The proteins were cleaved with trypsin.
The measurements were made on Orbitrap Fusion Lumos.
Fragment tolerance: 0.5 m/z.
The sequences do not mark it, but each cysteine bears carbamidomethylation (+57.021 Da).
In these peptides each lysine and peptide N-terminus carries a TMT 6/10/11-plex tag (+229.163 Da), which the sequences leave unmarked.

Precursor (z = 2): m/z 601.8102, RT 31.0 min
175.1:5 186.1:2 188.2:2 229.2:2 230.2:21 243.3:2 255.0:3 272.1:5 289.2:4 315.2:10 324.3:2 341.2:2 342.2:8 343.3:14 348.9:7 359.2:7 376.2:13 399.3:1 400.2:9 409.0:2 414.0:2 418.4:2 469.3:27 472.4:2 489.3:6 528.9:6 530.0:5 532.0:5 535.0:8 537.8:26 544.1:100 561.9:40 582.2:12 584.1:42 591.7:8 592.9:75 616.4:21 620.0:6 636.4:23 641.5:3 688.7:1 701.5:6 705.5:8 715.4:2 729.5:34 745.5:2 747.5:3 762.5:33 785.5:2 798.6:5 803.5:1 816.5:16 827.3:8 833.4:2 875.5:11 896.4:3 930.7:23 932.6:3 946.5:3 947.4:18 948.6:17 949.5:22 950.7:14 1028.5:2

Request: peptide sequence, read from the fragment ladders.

Given a precursor m/z of 601.8102 and a charge of 2+, the neutral mass equals 1201.606 Da.

From a start of water plus a proton (19.018), the y ions read from the C-terminal end:
y1 175.1: +156.1 = R
y2 289.2: +114.1 = N
y3 376.2: +87.0 = S
y4 489.3: +113.1 = L/I
y5 636.4: +147.1 = F
What is left from the last y ion to MH+: 566.2 = an unread stretch

The b series goes from the N-terminus, and its starting value is a proton (1.007):
b1 343.3: +342.3 = L/I with the terminal +229.16
b2 400.2: +56.9 = G
b? 827.3: +427.1 = an unread stretch
b? 1028.5: +201.2 = a gap, perhaps N + S
Remainder from the last b ion to MH+ minus water: 156.1 = R

From b 400.2, y 636.4 and the neutral mass: 167.0 = an unread stretch

From these steps alone: LG<167.0>FLSNR. Each L may be isoleucine.

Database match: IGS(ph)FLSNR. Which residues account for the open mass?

167.0: S(ph), 166.998 by calculation
Whole peptide: calculated 1201.606 Da, measured 1201.606.

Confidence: near certain
Peak identities: y1 at 175.1 | y2 at 289.2 | y3 at 376.2 | y4 at 489.3 | y5 at 636.4 | b1 at 343.3 | b2 at 400.2 | b5 at 827.3 | b7 at 1028.5 | y2-NH3 at 272.1 | y3-NH3 at 359.2 | y4-NH3 at 472.4 | y6-H3PO4 at 705.5 | y7-H3PO4 at 762.5 | b3-H3PO4 at 469.3 | b4-H3PO4 at 616.4 | b5-H3PO4 at 729.5 | b6-H3PO4 at 816.5 | b6-H2O at 896.4 | b7-H3PO4 at 930.7 | a1 at 315.2 | prec-H2O 2+ at 592.9